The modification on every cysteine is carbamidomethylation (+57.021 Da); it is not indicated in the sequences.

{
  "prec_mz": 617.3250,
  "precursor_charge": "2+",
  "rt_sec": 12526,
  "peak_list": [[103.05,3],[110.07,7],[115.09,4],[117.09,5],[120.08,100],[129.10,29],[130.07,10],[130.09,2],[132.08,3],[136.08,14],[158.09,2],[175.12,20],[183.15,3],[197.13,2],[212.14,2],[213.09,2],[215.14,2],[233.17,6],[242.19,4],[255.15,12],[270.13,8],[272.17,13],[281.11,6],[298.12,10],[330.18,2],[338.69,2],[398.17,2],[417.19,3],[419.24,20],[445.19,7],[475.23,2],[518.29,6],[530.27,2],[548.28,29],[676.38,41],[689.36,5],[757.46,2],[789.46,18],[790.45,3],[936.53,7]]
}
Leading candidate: [-17.0265]-QWFLKEFPR
Confidence: near certain, 99%
Modified residues: cyclisation to pyroglutamate on the N-terminus; Elemental formula: C62H84N14O13; Theoretical neutral mass: 1232.6342 Da; Precursor mass error: +1.0 ppm; Neutral mass: 1232.635 Da
What each peak is: 175.12 y1; 272.17 y2; 419.24 y3; 548.28 y4; 676.38 y5; 338.69 y5++; 789.46 y6; 936.53 y7; 298.12 b2; 445.19 b3; 530.27 b8++; 158.09 y1-NH3; 255.15 y2-NH3; 330.18 y5-NH3++; 270.13 a2; 417.19 a3; 242.19 int. LK; 518.29 int. FLKE; 120.08 imm F

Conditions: The sample material stems from Homo sapiens. Conditions of this sample: material: peripheral blood mononuclear cells; treatment: inflammatory stimulation; extract: cytoplasmic protein fraction; method: Q Exactive, shotgun LC-MS/MS. The peptides result from digestion with trypsin. The experiment used HCD for fragmentation.